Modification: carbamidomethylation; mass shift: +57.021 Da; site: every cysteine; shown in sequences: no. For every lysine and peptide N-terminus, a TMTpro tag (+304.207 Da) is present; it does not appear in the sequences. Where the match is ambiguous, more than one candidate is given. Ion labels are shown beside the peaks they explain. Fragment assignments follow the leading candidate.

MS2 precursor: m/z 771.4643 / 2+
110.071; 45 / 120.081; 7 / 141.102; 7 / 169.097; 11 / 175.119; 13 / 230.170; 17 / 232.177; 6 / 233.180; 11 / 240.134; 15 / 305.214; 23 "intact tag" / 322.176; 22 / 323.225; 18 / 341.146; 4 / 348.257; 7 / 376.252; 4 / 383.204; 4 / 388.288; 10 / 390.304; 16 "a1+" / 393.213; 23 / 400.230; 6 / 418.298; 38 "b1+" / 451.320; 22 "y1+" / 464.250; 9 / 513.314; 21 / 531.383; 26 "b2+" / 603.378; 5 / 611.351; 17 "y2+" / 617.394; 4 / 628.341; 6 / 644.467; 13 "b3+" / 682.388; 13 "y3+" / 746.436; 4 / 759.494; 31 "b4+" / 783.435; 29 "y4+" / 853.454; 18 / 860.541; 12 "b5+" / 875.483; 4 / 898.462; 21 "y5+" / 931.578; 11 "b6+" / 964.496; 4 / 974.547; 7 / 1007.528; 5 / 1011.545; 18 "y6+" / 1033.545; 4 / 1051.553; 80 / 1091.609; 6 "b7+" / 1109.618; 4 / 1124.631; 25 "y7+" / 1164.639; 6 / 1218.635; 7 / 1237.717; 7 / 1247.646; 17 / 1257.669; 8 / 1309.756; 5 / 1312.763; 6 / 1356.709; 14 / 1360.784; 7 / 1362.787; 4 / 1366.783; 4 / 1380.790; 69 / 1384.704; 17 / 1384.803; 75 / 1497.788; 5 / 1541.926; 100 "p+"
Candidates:
1. ILLDTACK 99%
Theoretical neutral mass: 1540.9144 Da | Precursor error: -0.2 ppm | Intensity explained: 39% | Backbone bonds with an ion: 7 of 7 | Protein: WD repeat-containing protein 81 (Wdr81, D4A929) | Species: Rattus norvegicus | Neutral mass: 1540.914 Da | Stretches of unproven order: none

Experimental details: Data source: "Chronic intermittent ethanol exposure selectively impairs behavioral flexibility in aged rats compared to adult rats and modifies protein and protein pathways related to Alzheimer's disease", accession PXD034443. Organism(s): Rattus norvegicus. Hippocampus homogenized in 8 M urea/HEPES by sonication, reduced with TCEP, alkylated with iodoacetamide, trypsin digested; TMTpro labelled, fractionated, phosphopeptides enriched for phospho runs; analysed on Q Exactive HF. Recorded for this sample: material: hippocampus; time: aged (70 weeks old at start); tmt mix: ethanol gavage and water gavage rats; fraction: 14. The digestion used trypsin. Analysis was carried out on Q Exactive HF.